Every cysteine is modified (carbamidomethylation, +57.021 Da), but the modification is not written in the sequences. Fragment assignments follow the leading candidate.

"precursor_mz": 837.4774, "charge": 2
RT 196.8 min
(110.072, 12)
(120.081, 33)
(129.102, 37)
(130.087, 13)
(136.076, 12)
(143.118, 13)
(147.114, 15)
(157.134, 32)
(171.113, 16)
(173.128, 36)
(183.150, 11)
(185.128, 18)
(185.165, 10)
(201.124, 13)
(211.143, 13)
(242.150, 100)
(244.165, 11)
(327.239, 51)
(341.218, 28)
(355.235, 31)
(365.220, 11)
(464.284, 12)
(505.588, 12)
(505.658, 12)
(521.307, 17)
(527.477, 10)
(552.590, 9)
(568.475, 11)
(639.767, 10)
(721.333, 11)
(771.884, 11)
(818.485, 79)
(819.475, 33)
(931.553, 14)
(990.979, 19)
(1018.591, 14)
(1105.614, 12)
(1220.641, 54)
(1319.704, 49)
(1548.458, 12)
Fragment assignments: 147.114 -> y1 +K, 365.220 -> y3 +FA, 464.284 -> y4 +V, 521.307 -> y5 +G, 818.485 -> y8 +PTV, 931.553 -> y9 +L, 1018.591 -> y10 +S, 1105.614 -> y11 +S, 1220.641 -> y12 +D, 1319.704 -> y13 +V, 185.128 -> b2 +AI, 242.150 -> b3 +G, 355.235 -> b4 +L, 129.102 -> y1-H2O, 130.087 -> y1-NH3, 201.124 -> y2-NH3, 157.134 -> a2, 327.239 -> a4, 143.118 -> internal IG-CO, 171.113 -> internal IG, 183.150 -> internal LP-CO, 211.143 -> internal LP, 120.081 -> immonium F
Likeliest peptide: AIGLVDSSLPTVGVFAK
ID confidence: 0.99
Elemental formula: C77H128N18O23
Bond coverage: 12 of 16
From protein: Apoptosis-inducing factor 1, mitochondrial (AIFM1, O95831)
Position in protein: 494-510
Taxon: Homo sapiens
Measured neutral mass: 1672.940 Da

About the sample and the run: The sample was sourced from Homo sapiens. Conditions of this sample: method: Q Exactive, LC-MS/MS. Fragmentation was done with HCD.